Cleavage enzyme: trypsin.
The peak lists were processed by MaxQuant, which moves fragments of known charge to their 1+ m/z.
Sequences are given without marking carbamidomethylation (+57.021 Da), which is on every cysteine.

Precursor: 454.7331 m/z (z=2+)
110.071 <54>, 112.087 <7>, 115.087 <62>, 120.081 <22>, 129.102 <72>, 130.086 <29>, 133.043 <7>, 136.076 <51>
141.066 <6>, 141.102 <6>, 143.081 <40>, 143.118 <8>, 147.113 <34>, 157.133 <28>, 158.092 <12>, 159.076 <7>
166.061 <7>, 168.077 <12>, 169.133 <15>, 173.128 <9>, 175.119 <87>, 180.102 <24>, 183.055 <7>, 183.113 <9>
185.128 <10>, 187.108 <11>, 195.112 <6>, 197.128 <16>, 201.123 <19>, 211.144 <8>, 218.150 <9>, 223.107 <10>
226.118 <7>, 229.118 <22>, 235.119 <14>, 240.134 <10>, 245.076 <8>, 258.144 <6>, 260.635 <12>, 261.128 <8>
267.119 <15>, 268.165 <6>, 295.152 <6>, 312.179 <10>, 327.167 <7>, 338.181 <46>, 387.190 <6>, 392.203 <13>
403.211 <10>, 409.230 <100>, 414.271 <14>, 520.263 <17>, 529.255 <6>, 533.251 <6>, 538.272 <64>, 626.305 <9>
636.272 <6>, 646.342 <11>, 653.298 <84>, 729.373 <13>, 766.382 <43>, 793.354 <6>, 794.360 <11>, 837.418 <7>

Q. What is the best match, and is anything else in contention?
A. AALDEPHR
Confidence: 0.99

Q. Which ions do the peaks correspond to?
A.
- 110.071: immonium H
- 112.087: immonium R-NH3
- 115.087: a(2)
- 143.081: b(2)
- 157.133: AL-CO internal
- 158.092: y(1)-NH3
- 175.119: y(1)
- 185.128: AL internal
- 201.123: LD-CO internal
- 229.118: LD internal
- 235.119: PH internal
- 245.076: DE internal
- 260.635: y(4)-H2O++
- 261.128: y(4)-NH3++
- 295.152: y(2)-NH3
- 312.179: y(2)
- 392.203: y(3)-NH3
- 409.230: y(3)
- 520.263: y(4)-H2O
- 538.272: y(4)
- 636.272: y(5)-NH3
- 653.298: y(5)
- 766.382: y(6)
- 837.418: y(7)

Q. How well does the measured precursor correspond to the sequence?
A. m/z (calc) = 454.7329; error = +0.5 ppm.

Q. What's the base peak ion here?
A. Assignment for m/z 409.230: y(3), i.e. the last 3 residues (PHR), charge 1+.